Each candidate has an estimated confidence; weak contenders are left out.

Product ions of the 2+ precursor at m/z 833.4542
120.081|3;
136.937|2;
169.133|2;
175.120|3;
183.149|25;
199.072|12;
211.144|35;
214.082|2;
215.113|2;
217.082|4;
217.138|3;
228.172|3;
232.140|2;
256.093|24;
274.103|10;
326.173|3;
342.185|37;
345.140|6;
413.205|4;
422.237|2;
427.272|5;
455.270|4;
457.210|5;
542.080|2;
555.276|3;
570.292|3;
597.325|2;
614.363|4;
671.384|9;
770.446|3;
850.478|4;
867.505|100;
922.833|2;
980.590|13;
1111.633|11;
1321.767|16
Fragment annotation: 175.120 is y1 +R | 232.140 is y2 +G | 614.363 is y6 | 671.384 is y7 +G | 770.446 is y8 +V | 867.505 is y9 +P | 980.590 is y10 +I | 1111.633 is y11 +M | 1321.767 is y13 +PI | 217.082 is b2 +DT | 274.103 is b3 +G | 345.140 is b4 +A | 555.276 is b6 +PI | 215.113 is y2-NH3 | 850.478 is y9-NH3 | 199.072 is b2-H2O | 256.093 is b3-H2O | 183.149 is internal-PI-CO | 211.144 is internal-PI | 342.185 is internal-PIM | 422.237 is internal-PVGPA | 455.270 is internal-PIMI
Leading candidate: DTGAPIMIPVGPATLGR
Match probability: 99%
Molecular formula: C73H124N20O22S
Calculated monoisotopic mass: 1664.8920 Da
Precursor mass error: +1.1 ppm
Cleavages seen: 11 of 16
Protein match: ATP synthase subunit beta (ALT_6873, A0AAN4PNT8)
Protein positions: 116-132
Neutral mass: 1664.894 Da
Order not fixed by the main ion series: D1-T2, P5-I6, P12-L15

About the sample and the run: Proteins were proteolysed with trypsin. Instrument for these spectra: Q Exactive HF.